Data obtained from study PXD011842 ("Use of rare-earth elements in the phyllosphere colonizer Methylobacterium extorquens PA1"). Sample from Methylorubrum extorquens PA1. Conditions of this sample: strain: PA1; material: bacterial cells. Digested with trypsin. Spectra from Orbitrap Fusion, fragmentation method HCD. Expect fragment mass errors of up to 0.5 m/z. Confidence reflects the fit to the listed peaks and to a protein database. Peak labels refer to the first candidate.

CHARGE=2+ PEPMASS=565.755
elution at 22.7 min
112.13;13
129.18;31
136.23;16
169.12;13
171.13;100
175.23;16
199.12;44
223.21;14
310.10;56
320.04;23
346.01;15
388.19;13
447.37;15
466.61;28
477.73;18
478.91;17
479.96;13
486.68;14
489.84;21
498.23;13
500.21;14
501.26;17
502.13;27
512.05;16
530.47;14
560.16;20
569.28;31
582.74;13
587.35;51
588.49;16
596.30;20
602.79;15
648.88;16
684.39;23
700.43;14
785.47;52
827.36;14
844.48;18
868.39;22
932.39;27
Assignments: 310.10 -> y2, 512.05 -> y4, 569.28 -> y5, 684.39 -> y6, 785.47 -> y7, 932.39 -> y8, 466.61 -> y8(2+), 199.12 -> b2, 346.01 -> b3, 447.37 -> b4, 129.18 -> y1-H2O, 171.13 -> a2, 136.23 -> immonium Y
Leading candidate: VVM(+15.99)TDGSDYK, high
Mods: oxidation on M3; Chemical formula: C47H75N11O19S; Monoisotopic mass: 1129.4961 Da; Species: Methylorubrum extorquens; Precursor neutral mass: 1129.495 Da; Order taken from the database: S7-D8, Y9-K10